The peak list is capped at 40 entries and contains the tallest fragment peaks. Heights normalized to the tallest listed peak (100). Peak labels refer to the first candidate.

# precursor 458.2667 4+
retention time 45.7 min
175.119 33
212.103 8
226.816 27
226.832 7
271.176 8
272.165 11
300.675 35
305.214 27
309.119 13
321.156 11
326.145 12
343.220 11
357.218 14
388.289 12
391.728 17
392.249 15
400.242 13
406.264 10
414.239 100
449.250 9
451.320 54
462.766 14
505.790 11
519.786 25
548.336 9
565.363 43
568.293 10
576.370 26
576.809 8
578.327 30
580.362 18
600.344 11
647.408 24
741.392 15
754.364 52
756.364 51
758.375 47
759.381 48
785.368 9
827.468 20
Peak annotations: 451.320: y1, 565.363: y2, 406.264: b1, 272.165: b2^2, 600.344: b3, 300.675: b3^2, 357.218: b4^2, 827.468: b5, 414.239: b5^2, 462.766: b6^2, 519.786: b7^2, 576.809: b8^2, 548.336: y2-NH3, 568.293: b8-NH3^2, 326.145: internal NPN, 305.214: tag ion
Interpretation: (+304.21)-THGLNPNNLNK(+304.21), confident
Formula: C67[13C]14H134N20[15N]4O23; Backbone bonds with an ion: 10 of 10; Measured neutral mass: 1829.038 Da; Order not fixed by the main ion series: none

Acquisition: The protease used was trypsin. Instrument for these spectra: Orbitrap Fusion Lumos.